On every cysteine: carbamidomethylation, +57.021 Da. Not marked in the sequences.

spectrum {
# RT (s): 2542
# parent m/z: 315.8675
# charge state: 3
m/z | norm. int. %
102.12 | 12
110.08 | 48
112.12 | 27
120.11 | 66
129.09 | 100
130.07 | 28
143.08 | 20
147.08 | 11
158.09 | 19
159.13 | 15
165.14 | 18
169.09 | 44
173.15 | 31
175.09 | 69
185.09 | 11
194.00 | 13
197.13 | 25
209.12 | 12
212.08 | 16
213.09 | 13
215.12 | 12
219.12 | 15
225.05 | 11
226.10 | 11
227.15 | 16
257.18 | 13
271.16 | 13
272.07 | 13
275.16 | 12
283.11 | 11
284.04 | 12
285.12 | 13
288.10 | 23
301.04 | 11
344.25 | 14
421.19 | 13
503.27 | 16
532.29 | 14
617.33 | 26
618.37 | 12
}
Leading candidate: FAIVAVGLR
Chance of being right: 0.55
Neutral mass: 944.581 Da
Identified fragments:
120.11,Imm-F
158.09,y1-17
173.15,y3^2
175.09,y1
219.12,b2
271.16,y2-17
288.10,y2

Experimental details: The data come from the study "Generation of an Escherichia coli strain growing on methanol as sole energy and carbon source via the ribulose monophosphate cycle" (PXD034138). organism=Escherichia coli. Sample conditions: material: cells. Protein digestion was performed with trypsin. These spectra were measured on Orbitrap Fusion Lumos. Expect fragment mass errors of up to 0.5 m/z.